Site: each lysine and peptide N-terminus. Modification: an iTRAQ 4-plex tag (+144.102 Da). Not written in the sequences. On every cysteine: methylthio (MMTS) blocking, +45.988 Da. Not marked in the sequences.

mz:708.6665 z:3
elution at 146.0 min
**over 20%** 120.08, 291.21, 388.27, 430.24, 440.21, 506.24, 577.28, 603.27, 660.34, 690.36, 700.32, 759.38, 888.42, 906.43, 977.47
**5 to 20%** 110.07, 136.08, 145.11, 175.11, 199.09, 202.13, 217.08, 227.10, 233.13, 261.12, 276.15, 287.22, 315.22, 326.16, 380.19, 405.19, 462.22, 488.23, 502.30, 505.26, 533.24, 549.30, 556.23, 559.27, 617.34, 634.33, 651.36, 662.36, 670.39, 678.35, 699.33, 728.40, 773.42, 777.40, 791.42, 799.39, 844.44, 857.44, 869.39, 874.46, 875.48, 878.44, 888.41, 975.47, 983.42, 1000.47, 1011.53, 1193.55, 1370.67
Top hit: METALSEAFSNVPYCK
Confidence: 99%
Modifications: only the fixed ones
Theoretical neutral mass: 2122.9981 Da
Error: -9.6 ppm
Cleavages seen: 14 of 15
Protein match: Uncharacterized protein (DN052_07885, A0A2W1K320)
Taxon: Acidithiobacillus ferrooxidans
Annotated peaks: 120.08: F immonium, 136.08: Y immonium, 145.11: tag ion, 217.08: int(SE), 233.13: int(PY-CO), 261.12: int(PY), 276.15: b1, 291.21: y1, 405.19: b2, 440.21: y2, 488.23: b3-H2O, 506.24: b3, 559.27: b4-H2O, 577.28: b4, 603.27: y3, 662.36: a5, 690.36: b5, 700.32: y4, 759.38: b6-H2O, 777.40: b6, 799.39: y5, 878.44: a7, 888.42: b7-H2O, 906.43: b7, 977.47: b8, 983.42: y7-NH3, 1000.47: y7, 1193.55: b10-H2O

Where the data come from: Species sampled: Acidithiobacillus ferrooxidans ATCC 53993. The sample: strain: ATCC 53993; material: cells; itraq mix: control (114), adapted to 100 mM CdSO4 (115), 60 min shock in 75 mM CdSO4 (116). Proteins were digested with trypsin. Acquisition instrument: TripleTOF 5600.